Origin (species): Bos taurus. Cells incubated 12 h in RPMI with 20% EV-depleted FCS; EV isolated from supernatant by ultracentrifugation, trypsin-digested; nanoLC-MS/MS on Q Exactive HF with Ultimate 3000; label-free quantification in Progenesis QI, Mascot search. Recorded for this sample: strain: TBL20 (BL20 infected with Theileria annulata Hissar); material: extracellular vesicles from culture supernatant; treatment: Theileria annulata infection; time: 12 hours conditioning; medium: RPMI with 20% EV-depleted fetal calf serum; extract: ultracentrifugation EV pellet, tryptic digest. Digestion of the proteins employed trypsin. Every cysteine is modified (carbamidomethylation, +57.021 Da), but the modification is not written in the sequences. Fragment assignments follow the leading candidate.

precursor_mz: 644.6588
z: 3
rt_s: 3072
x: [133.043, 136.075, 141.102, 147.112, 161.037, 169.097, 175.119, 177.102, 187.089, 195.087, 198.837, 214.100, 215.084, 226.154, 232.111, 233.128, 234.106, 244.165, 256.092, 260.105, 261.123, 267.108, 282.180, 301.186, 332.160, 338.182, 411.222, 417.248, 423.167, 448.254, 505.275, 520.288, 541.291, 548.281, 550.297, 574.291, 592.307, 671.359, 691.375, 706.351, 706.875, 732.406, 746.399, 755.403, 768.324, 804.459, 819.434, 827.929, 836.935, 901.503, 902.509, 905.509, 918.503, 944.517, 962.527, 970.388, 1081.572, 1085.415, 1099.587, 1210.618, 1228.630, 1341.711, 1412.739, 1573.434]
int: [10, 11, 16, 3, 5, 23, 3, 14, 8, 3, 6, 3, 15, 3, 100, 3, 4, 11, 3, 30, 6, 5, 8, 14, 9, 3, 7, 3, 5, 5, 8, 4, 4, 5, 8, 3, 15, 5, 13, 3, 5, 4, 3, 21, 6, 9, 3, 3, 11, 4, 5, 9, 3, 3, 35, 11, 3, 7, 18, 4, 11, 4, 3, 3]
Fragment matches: 147.112: y1 +K; 244.165: y2 +P; 301.186: y3 +G; 448.254: y4 +F; 505.275: y5 +G; 592.307: y6 +S; 691.375: y7 +V; 804.459: y8 +I; 905.509: y9 +T; 962.527: y10 +G; 1099.587: y11 +H; 550.297: y11++; 1228.630: y12 +E; 1341.711: y13 +I; 671.359: y13++; 1412.739: y14 +A; 706.875: y14++; 755.403: y15++ +P; 836.935: y16++ +Y; 260.105: b2 +CV; 423.167: b3 +Y; 226.154: y2-H2O; 574.291: y6-H2O; 944.517: y10-H2O; 1081.572: y11-H2O; 541.291: y11-H2O++; 1210.618: y12-H2O; 746.399: y15-H2O++; 827.929: y16-H2O++; 133.043: a1; 232.111: a2; 141.102: internal PA-CO; 169.097: internal PA; 195.087: internal HG; 233.128: internal YP-CO; 261.123: internal YP; 267.108: internal EH; 282.180: internal PAI; 332.160: internal YPA; 411.222: internal PAIE; 548.281: internal PAIEH; 136.075: Imm-Y
Best match: CVYPAIEHGTIVSGFGPK, probability 99%
Formula: C88H134N22O25S
Calculated mass: 1930.9611 Da
Mass error: -3.4 ppm
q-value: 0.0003
Protein: Membrane cofactor protein (CD46, Q6VE48)
Residues: 237-254
Stretches of unproven order: C1-V2